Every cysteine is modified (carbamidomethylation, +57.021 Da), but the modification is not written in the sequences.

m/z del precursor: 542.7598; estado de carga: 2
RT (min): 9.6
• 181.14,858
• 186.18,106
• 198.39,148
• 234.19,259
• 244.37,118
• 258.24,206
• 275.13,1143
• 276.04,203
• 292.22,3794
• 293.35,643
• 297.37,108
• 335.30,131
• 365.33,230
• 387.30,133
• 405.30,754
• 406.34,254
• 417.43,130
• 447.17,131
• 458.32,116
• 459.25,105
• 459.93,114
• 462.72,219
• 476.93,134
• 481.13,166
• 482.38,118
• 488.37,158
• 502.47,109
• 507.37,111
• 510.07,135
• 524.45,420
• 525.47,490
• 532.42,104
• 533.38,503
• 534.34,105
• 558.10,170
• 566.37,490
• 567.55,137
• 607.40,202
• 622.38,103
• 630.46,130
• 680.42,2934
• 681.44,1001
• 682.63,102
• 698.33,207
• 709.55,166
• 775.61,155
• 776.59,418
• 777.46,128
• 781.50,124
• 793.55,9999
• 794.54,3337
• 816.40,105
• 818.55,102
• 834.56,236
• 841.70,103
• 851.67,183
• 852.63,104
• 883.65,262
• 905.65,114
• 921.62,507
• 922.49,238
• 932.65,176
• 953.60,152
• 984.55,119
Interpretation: YQLNSNMSK (confidence 99%)
PTMs: none | Precursor error: +2.9 ppm | Intensity explained: 72% | Cleavages seen: 5 of 8 | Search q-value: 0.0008 | Observed mass: 1083.505 Da
Assigned peaks:
• 181.14,858 <none>
• 186.18,106 <none>
• 198.39,148 <none>
• 234.19,259 <y2>
• 244.37,118 <none>
• 258.24,206 <none>
• 275.13,1143 <b2-NH3>
• 276.04,203 <none>
• 292.22,3794 <b2>
• 293.35,643 <none>
• 297.37,108 <none>
• 335.30,131 <none>
• 365.33,230 <y3>
• 387.30,133 <none>
• 405.30,754 <b3>
• 406.34,254 <b3 isotope>
• 417.43,130 <none>
• 447.17,131 <none>
• 458.32,116 <none>
• 459.25,105 <none>
• 459.93,114 <none>
• 462.72,219 <none>
• 476.93,134 <none>
• 481.13,166 <none>
• 482.38,118 <none>
• 488.37,158 <none>
• 502.47,109 <none>
• 507.37,111 <none>
• 510.07,135 <none>
• 524.45,420 <none>
• 525.47,490 <none>
• 532.42,104 <none>
• 533.38,503 <none>
• 534.34,105 <none>
• 558.10,170 <none>
• 566.37,490 <y5>
• 567.55,137 <y5 isotope>
• 607.40,202 <none>
• 622.38,103 <none>
• 630.46,130 <none>
• 680.42,2934 <y6>
• 681.44,1001 <y6 isotope>
• 682.63,102 <none>
• 698.33,207 <none>
• 709.55,166 <none>
• 775.61,155 <none>
• 776.59,418 <y7-NH3>
• 777.46,128 <y7-NH3 isotope>
• 781.50,124 <none>
• 793.55,9999 <y7>
• 794.54,3337 <y7 isotope>
• 816.40,105 <none>
• 818.55,102 <none>
• 834.56,236 <b7-NH3>
• 841.70,103 <none>
• 851.67,183 <none>
• 852.63,104 <none>
• 883.65,262 <none>
• 905.65,114 <none>
• 921.62,507 <none>
• 922.49,238 <none>
• 932.65,176 <none>
• 953.60,152 <none>
• 984.55,119 <none>

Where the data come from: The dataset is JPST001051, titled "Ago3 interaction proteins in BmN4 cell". Taxonomy: Bombyx mori. Recorded for this sample: strain: BmN4; material: cell lysate; extract: anti-Ago3 immunoprecipitate. Protein digestion was performed with trypsin. Peptides were fragmented with CID and the spectra were recorded on LTQ Orbitrap Velos. Fragment tolerance: 0.5 m/z.